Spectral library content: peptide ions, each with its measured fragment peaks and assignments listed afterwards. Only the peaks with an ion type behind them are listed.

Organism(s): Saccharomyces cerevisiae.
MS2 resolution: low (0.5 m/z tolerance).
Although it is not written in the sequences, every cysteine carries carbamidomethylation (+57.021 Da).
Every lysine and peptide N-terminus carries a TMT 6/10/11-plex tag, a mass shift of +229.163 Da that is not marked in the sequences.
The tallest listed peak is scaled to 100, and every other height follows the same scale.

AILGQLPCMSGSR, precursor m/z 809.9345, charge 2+
1318.74/29 y12;1213.56/5 b9;1205.70/61 y11;1092.56/80 y10;
1082.59/5 b8;1035.45/13 y9;922.67/4 b7;907.39/24 y8;
825.53/48 b6;801.05/61 precursor-H2O++;794.57/100 y7;778.48/7 y7-NH3 iso1;
777.36/22 y7-NH3;712.44/54 b5;684.44/12 a5;584.50/13 b4;
537.23/4 y5;527.37/37 b3;499.37/6 a3;414.24/49 b2;
386.31/12 a2;301.15/30 b1;273.21/10 a1
Assignment confidence: confident, 99%

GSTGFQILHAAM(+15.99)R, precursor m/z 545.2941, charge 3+
1033.76/33 b8;921.49/6 b7 iso1;920.45/38 b7;827.55/16 y7;
808.42/11 b6 iso1;807.41/65 b6;730.41/13 b12++;715.28/8 y6 iso1;
714.30/46 y6;680.58/7 b5 iso1;679.41/19 b5;621.41/39 b10++;
602.18/19 y5 iso1;601.21/100 y5;585.83/53 b9++;539.48/43 precursor-H2O+++;
532.33/62 b4;464.27/55 y4;460.80/49 b7++;393.12/19 y3;
357.80/24 y6++;301.18/31 y5++
Assignment confidence: confident, 99%

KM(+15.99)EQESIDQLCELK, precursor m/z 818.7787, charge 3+
1134.51/18 y7;1019.59/35 y6;983.51/44 b12++;891.48/15 y5;
839.12/34 b10++;782.55/100 b9++;779.44/27 y4 iso1;778.32/75 y4;
718.47/96 b8++;618.36/19 y3;489.32/34 y2;376.25/39 y1
Assignment confidence: confident, 99%

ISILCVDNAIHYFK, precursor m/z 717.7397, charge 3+
1329.69/20 b10 iso1;1328.70/21 b10;1216.55/11 b9 iso1;1215.62/12 b9;
1144.59/5 b8;1031.53/14 b7 iso1;1030.49/20 b7;937.54/5 y5 iso1;
936.52/7 y5;916.54/5 b6 iso1;915.51/6 b6;905.45/10 y13++;
888.89/11 b13++;823.47/57 y4;815.29/33 b12++;748.54/6 y10++;
733.64/52 b11++;686.38/76 y3;668.68/9 y9++;657.52/5 b4 iso1;
656.45/18 b4;608.62/100 b9++;561.51/32 y7++;543.36/9 b3;
537.33/15 y11+++;524.32/21 y2 iso1;523.27/64 y2;430.25/5 b2;
412.45/50 y4++;377.17/4 y1 iso1;376.28/21 y1;343.22/5 b1
Assignment confidence: confident, 99%

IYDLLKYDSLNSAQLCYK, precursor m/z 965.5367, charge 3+
1413.70/18 y10 iso1;1412.79/20 y10;1277.08/29 y17++;1260.42/10 b17++;
1213.64/5 y8 iso1;1212.57/7 y8;1195.25/6 y16++;1178.79/7 b16++;
1138.13/48 y15++;1098.52/18 y7;1081.00/5 y14++;1072.23/8 y14-H2O++;
1012.51/6 y6 iso1;1011.51/9 y6;942.47/12 b12++;923.49/6 y5-NH3;
847.50/7 b5;842.46/19 b10++;813.47/4 y4 iso1;812.40/23 y4;
785.88/8 b9++;742.15/100 b8++;700.38/4 y3 iso1;699.37/20 y3;
622.39/9 b3 iso1;621.36/32 b3;602.99/12 b6++;539.45/10 y2;
376.16/9 y1
Assignment confidence: confident, 99%